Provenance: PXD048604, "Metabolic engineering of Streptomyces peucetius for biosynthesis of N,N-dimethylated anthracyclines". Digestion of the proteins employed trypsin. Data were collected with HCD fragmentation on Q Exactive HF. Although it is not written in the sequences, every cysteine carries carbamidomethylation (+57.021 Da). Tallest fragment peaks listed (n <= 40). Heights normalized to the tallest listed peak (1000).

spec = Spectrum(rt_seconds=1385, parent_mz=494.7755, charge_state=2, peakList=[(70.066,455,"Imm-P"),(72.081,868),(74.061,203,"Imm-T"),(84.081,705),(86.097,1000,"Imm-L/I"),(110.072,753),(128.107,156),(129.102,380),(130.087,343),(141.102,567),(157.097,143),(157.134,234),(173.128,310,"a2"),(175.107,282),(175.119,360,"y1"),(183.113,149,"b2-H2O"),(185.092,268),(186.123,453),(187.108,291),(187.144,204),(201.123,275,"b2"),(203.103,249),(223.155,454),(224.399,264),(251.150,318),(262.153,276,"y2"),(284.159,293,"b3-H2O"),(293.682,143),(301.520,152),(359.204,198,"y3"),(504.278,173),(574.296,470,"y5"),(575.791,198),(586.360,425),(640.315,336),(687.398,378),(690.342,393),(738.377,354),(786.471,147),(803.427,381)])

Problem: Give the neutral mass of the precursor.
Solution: From (m/z − 1.00728) × 2 we get 987.536 Da.

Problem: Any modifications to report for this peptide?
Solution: No, nothing to report.

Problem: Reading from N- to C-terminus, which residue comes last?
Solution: Residue: arginine (R).

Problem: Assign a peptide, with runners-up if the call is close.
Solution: LSTLSQPSR
Match confidence: confident, 99%

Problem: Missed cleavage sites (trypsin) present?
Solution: No.

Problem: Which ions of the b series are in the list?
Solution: b2.

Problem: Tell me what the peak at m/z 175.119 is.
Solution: m/z: 175.119 | Ion: y1 | Description: the last residue (R), charge 1+

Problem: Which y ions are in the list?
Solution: y1, y2, y3 and y5.